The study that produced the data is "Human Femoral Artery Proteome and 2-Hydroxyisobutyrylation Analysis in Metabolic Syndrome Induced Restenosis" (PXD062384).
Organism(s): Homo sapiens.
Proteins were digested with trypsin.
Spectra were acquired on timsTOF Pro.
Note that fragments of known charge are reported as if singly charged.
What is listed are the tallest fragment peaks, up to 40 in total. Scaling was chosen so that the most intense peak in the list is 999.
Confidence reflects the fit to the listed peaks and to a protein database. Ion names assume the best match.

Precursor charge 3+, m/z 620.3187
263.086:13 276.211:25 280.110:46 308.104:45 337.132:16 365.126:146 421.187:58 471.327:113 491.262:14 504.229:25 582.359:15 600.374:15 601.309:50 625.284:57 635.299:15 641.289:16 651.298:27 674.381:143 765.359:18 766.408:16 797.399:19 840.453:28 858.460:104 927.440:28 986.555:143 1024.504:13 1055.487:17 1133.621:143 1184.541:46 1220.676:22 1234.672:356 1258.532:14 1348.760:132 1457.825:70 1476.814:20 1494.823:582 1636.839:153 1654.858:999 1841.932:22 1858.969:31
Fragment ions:
471.327: y4
600.374: y5
858.460: y7
986.555: y8
1133.621: y9
1234.672: y10
674.381: y11^2
1494.823: y12
1654.858: y13
601.309: y14^3
365.126: b3
625.284: b5
582.359: y5-H2O
840.453: y7-H2O
1476.814: y12-H2O
1636.839: y13-H2O
337.132: a3
Suggested sequence: GFC[Carbamidomethyl]FITFKEEEPVKK (prob. 99%)
Mods: carbamidomethylation on C3; Formula: C87H131N19O24S; Error: +0.4 ppm; Matched intensity: 81%; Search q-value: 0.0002